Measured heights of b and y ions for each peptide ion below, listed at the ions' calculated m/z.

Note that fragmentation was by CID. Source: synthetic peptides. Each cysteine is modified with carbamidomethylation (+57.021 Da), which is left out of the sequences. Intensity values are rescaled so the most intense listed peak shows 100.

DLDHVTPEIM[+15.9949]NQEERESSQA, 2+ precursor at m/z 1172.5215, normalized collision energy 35
[481.204, 21.7] b4; [580.273, 43.3] b5; [584.271, 3.3] b10++; [641.293, 1.7] b11++; [677.321, 16.7] y6
[681.320, 55.0] b6; [778.373, 5.0] b7; [806.364, 16.7] y7; [832.365, 1.7] y14++; [882.889, 5.0] y15++
[907.416, 15.0] b8; [912.415, 11.7] b15++; [932.423, 3.3] y16++; [935.406, 11.7] y8; [976.936, 13.3] b16++
[1000.953, 51.7] y17++; [1020.500, 28.3] b9; [1058.466, 11.7] y18++; [1063.465, 15.0] y9; [1115.008, 36.7] y19++
[1127.998, 56.7] b19++; [1177.508, 1.7] y10; [1281.578, 3.3] b11; [1324.543, 13.3] y11; [1409.637, 3.3] b12
[1437.627, 16.7] y12; [1538.679, 10.0] b13; [1566.670, 3.3] y13; [1663.723, 100.0] y14; [1667.722, 8.3] b14
[1764.771, 68.3] y15; [1863.839, 10.0] y16

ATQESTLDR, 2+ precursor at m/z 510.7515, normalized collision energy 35
[173.092, 5.0] b2; [175.119, 4.0] y1; [290.146, 14.0] y2; [301.151, 4.0] b3; [403.230, 14.0] y3
[424.709, 100.0] y7++; [430.193, 24.0] b4; [475.233, 15.0] y8++; [504.278, 20.0] y4; [517.225, 1.0] b5
[591.310, 45.0] y5; [618.273, 4.0] b6; [720.352, 53.0] y6; [731.357, 4.0] b7; [846.384, 5.0] b8
[848.411, 28.0] y7

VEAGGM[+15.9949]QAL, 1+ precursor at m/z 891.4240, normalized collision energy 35
[331.198, 2.0] y3; [478.233, 3.0] y4; [535.254, 3.0] y5; [561.234, 12.0] b6; [592.276, 11.0] y6
[663.313, 71.0] y7; [689.292, 28.0] b7; [760.329, 100.0] b8; [792.356, 4.0] y8

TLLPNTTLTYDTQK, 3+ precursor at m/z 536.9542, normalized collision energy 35
[215.139, 94.1] b2; [328.223, 52.9] b3; [378.182, 11.8] y6++; [425.276, 17.7] b4; [434.724, 5.9] y7++
[491.246, 11.8] y4; [641.320, 29.4] y11++; [654.309, 11.8] y5; [697.862, 100.0] y12++; [741.414, 17.7] b7
[755.357, 17.7] y6; [854.498, 11.8] b8; [868.441, 5.9] y7

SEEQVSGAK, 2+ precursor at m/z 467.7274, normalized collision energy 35
[147.113, 6.0] y1; [217.082, 42.0] b2; [218.150, 4.0] y2; [275.171, 9.0] y3; [346.124, 8.0] b3
[362.203, 25.0] y4; [424.211, 3.0] y8++; [461.272, 14.0] y5; [474.183, 1.0] b4; [573.251, 9.0] b5
[589.330, 19.0] y6; [660.284, 8.0] b6; [717.305, 2.0] b7; [718.373, 100.0] y7; [788.342, 10.0] b8

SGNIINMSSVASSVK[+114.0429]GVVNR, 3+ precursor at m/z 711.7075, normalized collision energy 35
[244.153, 1.0] y4++; [259.104, 9.0] b3; [272.664, 2.0] y5++; [289.162, 4.0] y2; [372.188, 14.0] b4
[388.230, 7.0] y3; [393.733, 5.0] y6++; [443.267, 3.0] y7++; [485.272, 10.0] b5; [486.783, 7.0] y8++
[487.299, 4.0] y4; [530.299, 8.0] y9++; [544.320, 18.0] y5; [565.817, 5.0] y10++; [599.315, 7.0] b6
[615.352, 7.0] y11++; [658.868, 7.0] y12++; [702.384, 20.0] y13++; [730.355, 5.0] b7; [767.904, 21.0] y14++
[786.458, 12.0] y6; [795.401, 11.0] b15++; [817.387, 5.0] b8; [823.912, 5.0] b16++; [824.925, 100.0] y15++
[873.446, 8.0] b17++; [881.467, 95.0] y16++; [885.526, 6.0] y7; [904.419, 6.0] b9; [922.980, 6.0] b18++
[938.009, 17.0] y17++; [972.559, 6.0] y8; [980.002, 26.0] b19++; [995.031, 9.0] y18++; [1003.488, 3.0] b10
[1023.542, 3.0] y19++; [1059.591, 3.0] y9; [1074.525, 3.0] b11; [1130.628, 3.0] y10; [1161.557, 2.0] b12

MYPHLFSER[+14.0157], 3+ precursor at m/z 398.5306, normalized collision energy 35
[295.111, 13.0] b2; [333.184, 2.0] y5++; [392.164, 2.0] b3; [401.714, 2.0] y6++; [405.209, 1.0] y3
[450.240, 100.0] y7++; [529.223, 1.0] b4; [531.772, 32.0] y8++; [552.278, 3.0] y4; [665.362, 1.0] y5

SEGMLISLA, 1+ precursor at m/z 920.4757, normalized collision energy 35
[403.255, 2.2] y4; [516.339, 5.6] y5; [518.228, 11.1] b5; [631.312, 45.6] b6; [647.380, 4.4] y6
[704.401, 11.1] y7; [718.344, 35.5] b7; [831.428, 100.0] b8; [833.444, 14.4] y8

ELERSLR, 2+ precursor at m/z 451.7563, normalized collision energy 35
[175.119, 31.2] y1; [266.172, 56.2] y4++; [288.203, 18.8] y2; [375.235, 31.2] y3; [387.235, 100.0] y6++
[528.278, 31.2] b4; [615.310, 12.5] b5; [728.394, 31.2] b6